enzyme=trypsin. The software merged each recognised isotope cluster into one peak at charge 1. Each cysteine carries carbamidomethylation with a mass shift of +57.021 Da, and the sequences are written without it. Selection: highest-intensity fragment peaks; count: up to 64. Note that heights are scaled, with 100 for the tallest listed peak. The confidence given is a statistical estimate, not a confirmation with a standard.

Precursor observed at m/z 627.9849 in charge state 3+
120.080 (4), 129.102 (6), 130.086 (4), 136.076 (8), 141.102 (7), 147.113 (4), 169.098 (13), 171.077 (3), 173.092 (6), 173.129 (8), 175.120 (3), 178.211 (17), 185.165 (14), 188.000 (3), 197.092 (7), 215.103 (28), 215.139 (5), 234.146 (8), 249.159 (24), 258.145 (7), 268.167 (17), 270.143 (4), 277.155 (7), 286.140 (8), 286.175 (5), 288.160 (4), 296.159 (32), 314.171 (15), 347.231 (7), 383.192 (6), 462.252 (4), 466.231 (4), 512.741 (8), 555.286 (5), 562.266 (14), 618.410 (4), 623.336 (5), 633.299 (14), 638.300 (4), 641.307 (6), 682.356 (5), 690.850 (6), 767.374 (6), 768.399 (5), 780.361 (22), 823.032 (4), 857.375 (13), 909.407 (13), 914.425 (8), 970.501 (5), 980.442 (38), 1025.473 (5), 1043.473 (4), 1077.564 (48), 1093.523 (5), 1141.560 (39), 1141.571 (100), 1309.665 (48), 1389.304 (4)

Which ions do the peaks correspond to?
mz,ion
147.11,y(1)
234.15,y(2)
347.23,y(3)
462.25,y(4)
1141.57,y(10)
1309.67,y(12)
690.85,y(13)²⁺
215.10,b(2)
314.17,b(3)
129.10,y(1)-H2O
130.09,y(1)-NH3
1077.56,y(10)-CH4SO
197.09,b(2)-H2O
296.16,b(3)-H2O
383.19,b(4)-H2O
555.29,b(6)-H2O
286.18,a(3)
270.14,TAP internal

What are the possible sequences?
1. [Acetyl]-ATVSTAPAPGM[Oxidation]HQIDLSK: almost certain